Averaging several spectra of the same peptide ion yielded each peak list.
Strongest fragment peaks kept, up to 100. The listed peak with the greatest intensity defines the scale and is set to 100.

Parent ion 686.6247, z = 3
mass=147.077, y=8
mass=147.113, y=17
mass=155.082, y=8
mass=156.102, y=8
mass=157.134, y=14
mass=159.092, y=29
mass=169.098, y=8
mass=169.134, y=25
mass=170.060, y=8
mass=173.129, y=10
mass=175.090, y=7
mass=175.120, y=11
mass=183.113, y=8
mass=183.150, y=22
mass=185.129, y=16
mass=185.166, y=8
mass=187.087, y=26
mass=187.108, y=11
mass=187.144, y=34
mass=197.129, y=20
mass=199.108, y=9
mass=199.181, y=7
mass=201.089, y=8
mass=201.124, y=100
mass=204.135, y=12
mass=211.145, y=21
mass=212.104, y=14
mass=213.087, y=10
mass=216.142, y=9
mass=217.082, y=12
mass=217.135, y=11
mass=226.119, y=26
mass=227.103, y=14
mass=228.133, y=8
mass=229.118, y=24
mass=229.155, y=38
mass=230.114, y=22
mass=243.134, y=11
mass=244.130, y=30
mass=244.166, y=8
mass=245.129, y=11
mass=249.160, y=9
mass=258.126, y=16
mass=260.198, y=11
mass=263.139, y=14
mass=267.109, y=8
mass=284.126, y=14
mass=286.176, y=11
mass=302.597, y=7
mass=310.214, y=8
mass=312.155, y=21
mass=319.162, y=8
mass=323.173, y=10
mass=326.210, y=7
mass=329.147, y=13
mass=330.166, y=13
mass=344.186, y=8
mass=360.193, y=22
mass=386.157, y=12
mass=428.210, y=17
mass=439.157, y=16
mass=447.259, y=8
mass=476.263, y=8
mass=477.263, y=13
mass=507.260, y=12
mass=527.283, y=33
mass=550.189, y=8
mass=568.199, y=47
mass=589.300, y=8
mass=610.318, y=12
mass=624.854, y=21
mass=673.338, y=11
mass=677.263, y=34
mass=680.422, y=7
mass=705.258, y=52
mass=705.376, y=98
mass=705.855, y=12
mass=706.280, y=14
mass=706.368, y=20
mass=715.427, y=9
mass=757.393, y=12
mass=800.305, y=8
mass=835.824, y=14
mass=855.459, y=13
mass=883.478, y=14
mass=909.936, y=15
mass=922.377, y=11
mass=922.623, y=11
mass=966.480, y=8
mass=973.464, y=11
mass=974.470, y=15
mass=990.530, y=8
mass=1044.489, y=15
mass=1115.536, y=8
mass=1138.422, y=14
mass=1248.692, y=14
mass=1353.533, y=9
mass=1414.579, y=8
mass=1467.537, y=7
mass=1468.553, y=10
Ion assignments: 147.113 is y1 +K; 204.135 is y2 +G; 319.162 is y3 +D; 447.259 is y4 +K; 610.318 is y5 +Y; 757.393 is y6 +F; 973.464 is y8 +SE; 1044.489 is y9 +A; 1115.536 is y10 +A; 229.118 is b2 +DI; 330.166 is b3 +T; 187.108 is y2-NH3; 312.155 is b3-H2O; 201.124 is a2
Peptide call: DITLAMDC[Phospho]AASEFYKDGK (99%)
Matched intensity: 17%
Bonds covered: 11 of 17
Species: Escherichia coli
Order not fixed by the main ion series: D1-I2, L4-C8, S11-E12

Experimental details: Species: Escherichia coli. Precursors were fragmented using HCD.